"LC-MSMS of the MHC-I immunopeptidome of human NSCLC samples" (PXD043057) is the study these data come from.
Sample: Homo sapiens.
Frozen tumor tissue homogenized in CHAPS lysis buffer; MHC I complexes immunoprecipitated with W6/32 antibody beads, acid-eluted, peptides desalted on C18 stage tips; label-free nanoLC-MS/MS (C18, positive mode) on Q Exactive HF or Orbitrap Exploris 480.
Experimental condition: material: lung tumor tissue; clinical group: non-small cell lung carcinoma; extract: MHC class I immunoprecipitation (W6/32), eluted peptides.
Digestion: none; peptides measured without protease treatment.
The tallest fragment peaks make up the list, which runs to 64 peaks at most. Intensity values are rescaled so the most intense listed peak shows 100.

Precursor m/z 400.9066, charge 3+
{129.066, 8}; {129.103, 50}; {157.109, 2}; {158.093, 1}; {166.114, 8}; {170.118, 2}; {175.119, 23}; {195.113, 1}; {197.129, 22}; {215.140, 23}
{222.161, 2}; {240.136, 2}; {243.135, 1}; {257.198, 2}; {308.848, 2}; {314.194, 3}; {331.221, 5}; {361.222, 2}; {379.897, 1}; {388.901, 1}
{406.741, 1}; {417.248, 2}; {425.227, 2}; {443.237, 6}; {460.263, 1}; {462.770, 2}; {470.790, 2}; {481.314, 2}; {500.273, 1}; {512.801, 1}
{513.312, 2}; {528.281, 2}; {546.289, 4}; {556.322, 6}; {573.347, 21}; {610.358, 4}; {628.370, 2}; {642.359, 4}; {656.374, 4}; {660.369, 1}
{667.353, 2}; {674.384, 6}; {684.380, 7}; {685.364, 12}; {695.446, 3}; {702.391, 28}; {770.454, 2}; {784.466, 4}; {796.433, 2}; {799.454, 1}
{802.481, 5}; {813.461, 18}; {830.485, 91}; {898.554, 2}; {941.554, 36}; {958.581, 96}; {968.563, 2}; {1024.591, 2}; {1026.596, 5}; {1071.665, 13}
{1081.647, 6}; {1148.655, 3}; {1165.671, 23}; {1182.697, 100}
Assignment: EIKKEIERR (high, 99%)
Modifications: none | Elemental formula: C51H93N17O16 | Matched intensity: 60% | Cleavages seen: 8 of 8 | Protein's organism: Homo sapiens | Neutral mass: 1199.698 Da | Stretches of unproven order: none
Fragment assignments: y1-H2O = 157.109; y1-NH3 = 158.093; y2²⁺ = 166.114; y1 = 175.119; a2 = 215.140; b2 = 243.135; KK internal = 257.198; y2-NH3 = 314.194; y2 = 331.221; y6-H2O²⁺ = 406.741; y3-NH3 = 443.237; y3 = 460.263; y7-H2O²⁺ = 470.790; b4-H2O = 481.314; KEIE internal = 500.273; EIER internal = 528.281; y4-NH3 = 556.322; y4 = 573.347; b5-H2O = 610.358; b5 = 628.370; y5-H2O = 684.380; y5-NH3 = 685.364; y5 = 702.391; y6-NH3 = 813.461; y6 = 830.485; y7-NH3 = 941.554; y7 = 958.581; b8 = 1026.596; y8 = 1071.665